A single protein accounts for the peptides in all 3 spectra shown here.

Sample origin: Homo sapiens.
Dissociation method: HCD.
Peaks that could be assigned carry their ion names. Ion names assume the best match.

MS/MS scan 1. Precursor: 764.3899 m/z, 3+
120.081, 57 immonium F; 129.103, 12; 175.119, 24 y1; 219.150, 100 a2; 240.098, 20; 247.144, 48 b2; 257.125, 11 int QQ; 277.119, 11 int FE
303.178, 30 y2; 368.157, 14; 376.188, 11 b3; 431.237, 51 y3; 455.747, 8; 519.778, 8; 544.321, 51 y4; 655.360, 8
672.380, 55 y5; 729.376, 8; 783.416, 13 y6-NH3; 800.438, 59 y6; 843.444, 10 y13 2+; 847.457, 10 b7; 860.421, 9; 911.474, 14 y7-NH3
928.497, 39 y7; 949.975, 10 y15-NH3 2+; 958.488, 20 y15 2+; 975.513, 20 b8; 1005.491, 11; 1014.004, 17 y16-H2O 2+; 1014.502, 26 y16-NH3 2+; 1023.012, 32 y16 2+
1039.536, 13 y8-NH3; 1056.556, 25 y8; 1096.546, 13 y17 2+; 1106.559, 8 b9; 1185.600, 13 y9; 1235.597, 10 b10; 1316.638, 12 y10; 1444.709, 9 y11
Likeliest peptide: VFETEKLQMEQQQQLQQR
Reliability: 0.99

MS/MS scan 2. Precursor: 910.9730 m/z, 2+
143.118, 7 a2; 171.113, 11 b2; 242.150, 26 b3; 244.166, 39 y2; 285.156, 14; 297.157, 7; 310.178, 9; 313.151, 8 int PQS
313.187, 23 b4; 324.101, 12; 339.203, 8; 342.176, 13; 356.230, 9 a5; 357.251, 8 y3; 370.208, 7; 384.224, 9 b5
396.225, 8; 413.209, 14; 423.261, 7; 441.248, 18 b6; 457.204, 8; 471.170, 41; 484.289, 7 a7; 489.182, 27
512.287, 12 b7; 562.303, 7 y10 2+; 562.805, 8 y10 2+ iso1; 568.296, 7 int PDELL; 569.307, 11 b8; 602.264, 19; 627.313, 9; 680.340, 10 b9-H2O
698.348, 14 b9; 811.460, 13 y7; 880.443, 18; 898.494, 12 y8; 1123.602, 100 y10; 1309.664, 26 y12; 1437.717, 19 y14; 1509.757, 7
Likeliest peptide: AVAAAGAGEPQSPDELLPK
Reliability: 0.99

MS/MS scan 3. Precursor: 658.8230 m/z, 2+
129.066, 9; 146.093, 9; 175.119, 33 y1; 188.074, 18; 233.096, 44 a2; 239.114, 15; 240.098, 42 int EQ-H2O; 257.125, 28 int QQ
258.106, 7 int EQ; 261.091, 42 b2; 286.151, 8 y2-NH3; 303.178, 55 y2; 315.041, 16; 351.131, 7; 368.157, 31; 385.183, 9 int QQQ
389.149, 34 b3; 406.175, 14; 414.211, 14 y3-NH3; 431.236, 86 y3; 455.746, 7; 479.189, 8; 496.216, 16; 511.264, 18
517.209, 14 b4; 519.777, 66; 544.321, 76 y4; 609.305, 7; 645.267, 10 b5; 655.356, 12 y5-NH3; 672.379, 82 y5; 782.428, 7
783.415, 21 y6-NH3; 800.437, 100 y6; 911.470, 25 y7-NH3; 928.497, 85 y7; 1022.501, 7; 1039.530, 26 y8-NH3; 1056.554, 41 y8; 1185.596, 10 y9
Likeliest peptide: MEQQQQLQQR
Reliability: 0.99

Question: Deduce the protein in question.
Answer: Mitochondrial import receptor subunit TOM22 homolog (TOMM22, Q9NS69).

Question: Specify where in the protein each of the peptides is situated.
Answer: AVAAAGAGEPQSPDELLPK (4-22), VFETEKLQMEQQQQLQQR (100-117), MEQQQQLQQR (108-117).

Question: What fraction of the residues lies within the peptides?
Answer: A total of 37 of 142 residues (26%).